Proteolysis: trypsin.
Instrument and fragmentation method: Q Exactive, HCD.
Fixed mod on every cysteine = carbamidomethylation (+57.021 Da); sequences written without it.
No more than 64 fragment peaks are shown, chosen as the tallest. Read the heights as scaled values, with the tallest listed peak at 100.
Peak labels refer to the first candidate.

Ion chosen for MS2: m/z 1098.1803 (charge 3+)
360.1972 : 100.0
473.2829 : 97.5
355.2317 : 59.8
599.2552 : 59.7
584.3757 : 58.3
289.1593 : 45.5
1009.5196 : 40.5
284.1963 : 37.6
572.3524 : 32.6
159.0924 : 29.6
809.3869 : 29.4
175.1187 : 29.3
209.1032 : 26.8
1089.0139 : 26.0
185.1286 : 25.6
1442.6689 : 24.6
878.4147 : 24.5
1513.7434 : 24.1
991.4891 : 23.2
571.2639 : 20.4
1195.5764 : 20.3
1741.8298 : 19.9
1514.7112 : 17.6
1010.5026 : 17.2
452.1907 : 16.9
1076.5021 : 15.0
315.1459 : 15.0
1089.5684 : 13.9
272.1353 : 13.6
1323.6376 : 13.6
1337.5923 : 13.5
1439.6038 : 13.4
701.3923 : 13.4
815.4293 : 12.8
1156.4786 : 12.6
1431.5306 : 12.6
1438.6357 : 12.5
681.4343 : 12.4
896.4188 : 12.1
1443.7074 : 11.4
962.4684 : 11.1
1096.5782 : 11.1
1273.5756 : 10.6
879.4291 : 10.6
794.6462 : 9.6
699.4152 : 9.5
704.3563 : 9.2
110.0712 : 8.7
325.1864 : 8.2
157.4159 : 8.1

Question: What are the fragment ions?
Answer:
110.0712 immonium H
159.0924 immonium W
175.1187 y1
185.1286 internal LA
209.1032 b2
272.1353 y2-NH3
284.1963 internal VLA
289.1593 y2
315.1459 internal WQ
360.1972 y3
452.1907 b4
473.2829 y4
571.2639 a5
572.3524 y5
599.2552 b5
701.3923 y6
809.3869 b7
815.4293 y7
878.4147 b8-H2O
896.4188 b8
962.4684 y8
991.4891 b9-H2O
1009.5196 b9
1076.5021 y9
1195.5764 b10
1323.6376 b11
1337.5923 y11
1438.6357 y12

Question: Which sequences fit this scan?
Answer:
1) HADQFPLSIWQTGSGTQTNM[Oxidation]NM[Oxidation]NEVLANR 99%

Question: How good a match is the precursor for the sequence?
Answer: With a calculated m/z of 1098.1752, the error comes to +4.7 ppm.

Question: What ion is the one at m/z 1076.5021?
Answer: The m/z 1076.5021 peak is y9, meaning the last 9 residues (NMNEVLANR), charge 1+.

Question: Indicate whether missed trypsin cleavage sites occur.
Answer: Count: 0.

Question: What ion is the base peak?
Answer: The peak at m/z 360.1972 is the ion y3, which here means the last 3 residues (ANR), charge 1+.